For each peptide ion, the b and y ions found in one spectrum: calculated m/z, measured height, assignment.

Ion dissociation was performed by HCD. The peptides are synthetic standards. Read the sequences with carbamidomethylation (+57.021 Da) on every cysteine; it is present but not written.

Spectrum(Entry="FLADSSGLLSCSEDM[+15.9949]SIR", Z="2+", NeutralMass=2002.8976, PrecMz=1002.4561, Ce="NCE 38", mz=[175.119, 261.160, 288.203, 332.197, 375.235, 447.224, 522.270, 607.263, 637.297, 678.309, 766.340, 853.372, 1013.403, 1100.435, 1213.519, 1326.603, 1383.624], intensity=[52, 100, 18, 15, 23, 17, 30, 3, 13, 9, 4, 18, 24, 52, 24, 4, 10], ion=["y1", "b2", "y2", "b3", "y3", "b4", "y4", "y10²⁺", "y5", "b7", "y6", "y7", "y8", "y9", "y10", "y11", "y12"])

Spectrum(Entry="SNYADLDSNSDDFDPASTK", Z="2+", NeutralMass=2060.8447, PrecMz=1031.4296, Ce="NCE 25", mz=[147.113, 202.082, 248.160, 335.193, 365.146, 406.230, 436.183, 503.282, 551.210, 618.309, 664.294, 765.378, 779.321, 813.842, 849.360, 866.353, 880.405, 930.892, 980.396, 987.914, 995.432, 1067.428, 1082.464, 1182.455, 1196.507, 1283.539, 1297.481, 1398.566, 1444.550, 1511.650, 1559.577, 1626.677, 1697.714, 1727.667, 1814.699, 1860.777], intensity=[4, 30, 11, 18, 43, 3, 19, 100, 27, 25, 20, 10, 17, 2, 7, 8, 11, 24, 4, 1, 14, 4, 29, 3, 22, 50, 3, 68, 4, 24, 15, 36, 18, 3, 1, 2], ion=["y1", "b2", "y2", "y3", "b3", "y4", "b4", "y5", "b5", "y6", "b6", "y7", "b7", "y15²⁺", "y16²⁺", "b8", "y8", "y17²⁺", "b9", "y18²⁺", "y9", "b10", "y10", "b11", "y11", "y12", "b12", "y13", "b13", "y14", "b14", "y15", "y16", "b16", "b17", "y17"])

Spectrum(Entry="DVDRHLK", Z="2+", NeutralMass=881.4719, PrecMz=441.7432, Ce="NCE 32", mz=[147.113, 215.103, 260.197, 277.182, 312.148, 334.696, 368.690, 384.230, 397.256, 486.231, 553.357, 623.290, 668.384, 736.374], intensity=[79, 7, 32, 15, 22, 4, 5, 49, 7, 44, 8, 100, 55, 55], ion=["y1", "b2", "y2", "y4²⁺", "b5²⁺", "y5²⁺", "b6²⁺", "y6²⁺", "y3", "b4", "y4", "b5", "y5", "b6"])

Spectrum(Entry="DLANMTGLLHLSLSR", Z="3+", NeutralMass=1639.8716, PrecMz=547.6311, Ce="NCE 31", mz=[175.119, 229.118, 262.151, 300.155, 356.709, 375.235, 413.251, 414.198, 462.267, 469.793, 498.303, 545.239, 548.827, 575.351, 614.348, 671.369, 706.888, 712.410, 825.494, 938.578, 995.600, 1096.647, 1227.688], intensity=[9, 100, 12, 19, 21, 7, 11, 7, 42, 7, 39, 4, 74, 49, 52, 58, 88, 87, 45, 10, 44, 34, 6], ion=["y1", "b2", "y2", "b3", "y6²⁺", "y3", "y7²⁺", "b4", "y4", "y8²⁺", "y9²⁺", "b5", "y10²⁺", "y5", "y11²⁺", "y12²⁺", "y13²⁺", "y6", "y7", "y8", "y9", "y10", "y11"])

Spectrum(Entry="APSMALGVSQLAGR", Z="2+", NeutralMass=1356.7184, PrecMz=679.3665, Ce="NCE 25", mz=[169.097, 175.119, 232.140, 256.129, 303.178, 387.170, 416.262, 458.207, 544.320, 551.805, 571.291, 595.322, 628.312, 631.352, 643.848, 727.381, 730.421, 787.442, 814.413, 900.526, 942.471, 971.563, 1055.555, 1102.604, 1126.593, 1189.636], intensity=[8, 1, 10, 9, 9, 16, 5, 24, 8, 1, 31, 1, 9, 41, 29, 15, 19, 100, 3, 54, 2, 34, 3, 9, 5, 19], ion=["b2", "y1", "y2", "b3", "y3", "b4", "y4", "b5", "y5", "y11²⁺", "b6", "y12²⁺", "b7", "y6", "y13²⁺", "b8", "y7", "y8", "b9", "y9", "b10", "y10", "b11", "y11", "b12", "y12"])